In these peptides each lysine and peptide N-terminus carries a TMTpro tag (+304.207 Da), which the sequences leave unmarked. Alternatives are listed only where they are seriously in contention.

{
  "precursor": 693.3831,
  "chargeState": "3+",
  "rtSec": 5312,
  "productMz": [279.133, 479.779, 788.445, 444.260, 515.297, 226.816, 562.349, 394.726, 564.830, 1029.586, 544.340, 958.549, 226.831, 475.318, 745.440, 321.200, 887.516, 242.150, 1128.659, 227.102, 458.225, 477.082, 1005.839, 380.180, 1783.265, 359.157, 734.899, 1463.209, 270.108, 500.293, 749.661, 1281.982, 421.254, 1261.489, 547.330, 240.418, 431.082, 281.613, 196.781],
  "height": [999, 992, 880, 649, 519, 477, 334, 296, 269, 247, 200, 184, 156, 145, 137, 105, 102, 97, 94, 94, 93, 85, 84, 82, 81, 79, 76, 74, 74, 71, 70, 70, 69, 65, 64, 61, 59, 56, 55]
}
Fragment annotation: y2+ (279.133), y3+ (380.180), b2+ (475.318), b3+ (562.349), b5+ (788.445), b6+ (887.516), b7+ (958.549), b8+ (1029.586), b9+ (1128.659), b3-H2O+ (544.340), internal VAA (242.150), internal ATDA (359.157)
Top hit: GISPEVAAVATDAVLTPY 0.99
Molecular formula: C88[13C]7H153N19[15N]2O30
Mass error: +0.3 ppm
Matched intensity: 41%
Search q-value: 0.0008
From protein: Putative alcohol dehydrogenase I (adh, Q6MJG4)
Peptide ends: one end was not made by the enzyme
Stretches of unproven order: G1-I2, P4-E5, A10-L15, P17-Y18

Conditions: Proteins were digested with trypsin. For these measurements the instrument was Orbitrap Fusion Lumos.